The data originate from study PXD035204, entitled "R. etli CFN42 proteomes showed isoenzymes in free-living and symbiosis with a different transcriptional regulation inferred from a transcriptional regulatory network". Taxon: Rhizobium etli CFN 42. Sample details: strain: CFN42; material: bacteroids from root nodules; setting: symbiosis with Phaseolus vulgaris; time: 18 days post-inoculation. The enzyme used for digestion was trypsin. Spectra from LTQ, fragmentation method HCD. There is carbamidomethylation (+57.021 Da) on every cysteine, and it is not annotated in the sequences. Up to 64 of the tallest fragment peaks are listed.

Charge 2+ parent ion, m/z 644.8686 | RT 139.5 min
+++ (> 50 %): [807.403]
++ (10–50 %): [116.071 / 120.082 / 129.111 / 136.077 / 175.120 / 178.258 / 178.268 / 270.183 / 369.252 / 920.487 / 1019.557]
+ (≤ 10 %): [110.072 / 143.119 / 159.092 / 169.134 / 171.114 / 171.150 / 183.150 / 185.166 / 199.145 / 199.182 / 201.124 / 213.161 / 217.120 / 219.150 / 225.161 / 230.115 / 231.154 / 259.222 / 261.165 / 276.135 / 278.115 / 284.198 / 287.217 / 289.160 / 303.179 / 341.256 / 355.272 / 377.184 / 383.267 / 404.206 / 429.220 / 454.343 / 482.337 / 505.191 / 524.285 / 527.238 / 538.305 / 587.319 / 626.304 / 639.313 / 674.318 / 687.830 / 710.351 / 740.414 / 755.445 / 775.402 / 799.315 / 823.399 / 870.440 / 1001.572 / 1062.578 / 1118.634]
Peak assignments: imm F at 120.082; a2 at 143.119; b2 at 171.114; int(VV-CO) at 171.150; y1 at 175.120; int(IV-CO) at 185.166; int(VV) at 199.145; int(IV) at 213.161; b3 at 270.183; a4 at 341.256; b4 at 369.252; y7++ at 404.206; a5 at 454.343; b5 at 482.337; y4 at 524.285; y5 at 639.313; y6 at 710.351; y7 at 807.403; y8 at 920.487; y9 at 1019.557; y10 at 1118.634
Interpretation: GIVVIPADFTTR
ID confidence: 99%
Mods: none
Calculated mass: 1287.7187 Da
Intensity explained: 58%
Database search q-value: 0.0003
From protein: Probable ABC transporter, permease protein (RHE_CH03252, Q2K570)
Organism: Rhizobium etli